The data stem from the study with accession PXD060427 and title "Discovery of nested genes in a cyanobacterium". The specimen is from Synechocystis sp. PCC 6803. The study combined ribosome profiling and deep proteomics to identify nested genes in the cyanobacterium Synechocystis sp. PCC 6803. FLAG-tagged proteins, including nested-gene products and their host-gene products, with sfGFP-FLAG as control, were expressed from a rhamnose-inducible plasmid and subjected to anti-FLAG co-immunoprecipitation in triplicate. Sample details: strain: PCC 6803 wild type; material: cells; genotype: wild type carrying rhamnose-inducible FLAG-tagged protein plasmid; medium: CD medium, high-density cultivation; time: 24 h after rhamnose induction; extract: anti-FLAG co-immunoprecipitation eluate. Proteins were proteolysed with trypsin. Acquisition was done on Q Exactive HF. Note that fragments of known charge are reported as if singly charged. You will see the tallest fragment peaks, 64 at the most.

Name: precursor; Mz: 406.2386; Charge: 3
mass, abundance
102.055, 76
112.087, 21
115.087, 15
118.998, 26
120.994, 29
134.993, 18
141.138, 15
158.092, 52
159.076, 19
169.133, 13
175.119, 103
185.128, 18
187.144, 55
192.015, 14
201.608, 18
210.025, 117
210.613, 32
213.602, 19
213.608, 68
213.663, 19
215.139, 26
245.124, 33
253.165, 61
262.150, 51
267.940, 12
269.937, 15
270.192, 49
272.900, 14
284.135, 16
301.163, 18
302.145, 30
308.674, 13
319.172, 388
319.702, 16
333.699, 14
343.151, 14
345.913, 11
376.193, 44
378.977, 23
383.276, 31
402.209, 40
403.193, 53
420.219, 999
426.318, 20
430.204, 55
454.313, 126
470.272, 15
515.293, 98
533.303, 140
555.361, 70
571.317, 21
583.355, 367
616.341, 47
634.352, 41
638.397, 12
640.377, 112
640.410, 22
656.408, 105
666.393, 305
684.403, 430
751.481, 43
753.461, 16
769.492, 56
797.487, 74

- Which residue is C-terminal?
  Arginine, i.e. R.

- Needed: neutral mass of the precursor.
  1215.694 Da, the result of (m/z minus 1.00728) times 3.

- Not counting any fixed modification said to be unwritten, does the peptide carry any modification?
  No.

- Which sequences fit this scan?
  LRIAETLTGSR
Estimated probability: 0.99

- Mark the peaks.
  immonium E at 102.055 | immonium R-NH3 at 112.087 | y1-NH3 at 158.092 | int. TG at 159.076 | y1 at 175.119 | int. IA at 185.128 | int. TL-CO at 187.144 | y4-H2O++ at 201.608 | y4++ at 210.613 | int. TL at 215.139 | y2-NH3 at 245.124 | b2-NH3 at 253.165 | y2 at 262.150 | b2 at 270.192 | y3-H2O at 301.163 | y3-NH3 at 302.145 | y6-H2O++ at 308.674 | y3 at 319.172 | b6-H2O++ at 333.699 | b3 at 383.276 | y4-H2O at 402.209 | y4-NH3 at 403.193 | y4 at 420.219 | a4 at 426.318 | b4 at 454.313 | int. RIAE at 470.272 | y5-H2O at 515.293 | y5 at 533.303 | a5 at 555.361 | b5 at 583.355 | y6-H2O at 616.341 | y6 at 634.352 | a6 at 656.408 | b6-H2O at 666.393 | b6 at 684.403 | a7 at 769.492 | b7 at 797.487

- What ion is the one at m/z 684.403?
  The peak at m/z 684.403 is assigned to b6, which represents the first 6 residues (LRIAET), charge 1+.